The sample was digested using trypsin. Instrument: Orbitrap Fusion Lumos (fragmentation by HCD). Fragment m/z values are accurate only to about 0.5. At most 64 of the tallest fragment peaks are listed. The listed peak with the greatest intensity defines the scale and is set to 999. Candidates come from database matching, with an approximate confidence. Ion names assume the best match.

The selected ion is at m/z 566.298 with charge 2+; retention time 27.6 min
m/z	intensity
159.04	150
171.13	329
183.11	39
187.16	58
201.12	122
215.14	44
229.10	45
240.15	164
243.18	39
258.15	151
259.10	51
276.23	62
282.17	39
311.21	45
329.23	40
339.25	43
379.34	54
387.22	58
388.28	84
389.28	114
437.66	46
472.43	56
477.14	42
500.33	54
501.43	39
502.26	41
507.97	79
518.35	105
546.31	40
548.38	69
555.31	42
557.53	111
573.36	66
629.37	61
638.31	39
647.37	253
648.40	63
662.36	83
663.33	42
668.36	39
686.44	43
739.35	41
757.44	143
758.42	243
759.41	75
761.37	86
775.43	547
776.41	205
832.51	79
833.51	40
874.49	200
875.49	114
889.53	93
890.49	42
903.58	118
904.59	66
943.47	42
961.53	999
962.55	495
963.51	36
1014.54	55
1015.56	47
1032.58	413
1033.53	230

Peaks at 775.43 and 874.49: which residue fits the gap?
The distance between the peaks is 99.06, which fits the residue mass of valine (V), 99.07.

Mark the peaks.
y(2) (276.23) | y(3) (389.28) | y(4) (518.35) | y(5) (647.37) | y(6) (775.43) | y(6) 2+ (388.28) | y(7) (874.49) | y(8) (961.53) | y(9) (1032.58) | b(2) (171.13) | b(3) (258.15) | y(4)-H2O (500.33) | y(5)-H2O (629.37) | y(6)-H2O (757.44) | y(6)-NH3 (758.42) | y(8)-H2O (943.47) | y(9)-H2O (1014.54) | b(3)-H2O (240.15) | b(4)-H2O (339.25) | a(4) (329.23) | precursor-H2O 2+ (557.53) | y(5) 13C (648.40) | y(6)-NH3 13C (759.41) | y(6) 13C (776.41) | y(7) 13C (875.49) | y(8) 13C (962.55) | y(9) 13C (1033.53)

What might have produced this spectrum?
VASVQEELEK - 0.99

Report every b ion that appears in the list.
b2 and b3.

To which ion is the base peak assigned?
The identity of the m/z 961.53 peak is y(8): the last 8 residues (SVQEELEK), charge 1+.

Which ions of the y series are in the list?
y2, y3, y4, y5, y6, y7, y8 and y9.

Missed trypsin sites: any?
None.